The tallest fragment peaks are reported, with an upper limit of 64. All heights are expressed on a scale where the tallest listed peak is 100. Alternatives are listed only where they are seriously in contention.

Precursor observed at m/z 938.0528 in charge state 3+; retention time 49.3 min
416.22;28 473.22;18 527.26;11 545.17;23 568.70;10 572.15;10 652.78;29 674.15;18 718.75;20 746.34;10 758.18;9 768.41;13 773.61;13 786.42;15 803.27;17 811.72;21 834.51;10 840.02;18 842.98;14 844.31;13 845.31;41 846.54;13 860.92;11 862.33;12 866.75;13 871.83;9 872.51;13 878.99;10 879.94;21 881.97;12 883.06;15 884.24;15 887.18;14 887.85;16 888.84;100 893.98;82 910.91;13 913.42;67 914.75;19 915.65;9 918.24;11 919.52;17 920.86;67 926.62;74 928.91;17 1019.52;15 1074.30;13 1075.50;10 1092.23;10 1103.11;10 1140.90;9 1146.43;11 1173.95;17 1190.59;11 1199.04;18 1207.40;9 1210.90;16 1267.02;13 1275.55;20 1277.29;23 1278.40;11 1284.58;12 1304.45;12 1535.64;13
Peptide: [TMT6plex]-DDASQVSSTSNDVSSS[Phospho]DFEEGPSR
Estimated confidence: fair
Not ruled out: [TMT6plex]-DDASQVSSTSNDVSS[Phospho]SDFEEGPSR [speculative]
Protein: Protein Jumonji (JARID2, Q92833)
Position in protein: 83-106
Species: Homo sapiens
Observed mass: 2811.137 Da
Annotation for the first candidate:
  416.22 y4
  545.17 y5
  674.15 y6
  1103.11 y9
  1277.29 y11
  845.31 b6
  1019.52 b8
  1207.40 b10
  718.75 b12(2+)
  1535.64 b13
  768.41 b13(2+)
  811.72 b14(2+)
  1199.04 b20(2+)
  527.26 y5-H2O
  918.24 y8-H2O
  1304.45 b11-NH3
  1267.02 b22-H2O(2+)
  746.34 b5 or y13(2+)
  888.84 y16-NH3(2+) or y16-H2O(2+)
  1278.40 y11 13C

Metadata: Sample source (organism): Homo sapiens. Sample details: strain: HEK293T; material: cells; extract: phosphopeptide enrichment (Fe-NTA); fraction: 1. Digestion enzyme: trypsin. Acquisition details: instrument Orbitrap Fusion Lumos, fragmentation CID. Expect fragment mass errors of up to 0.5 m/z.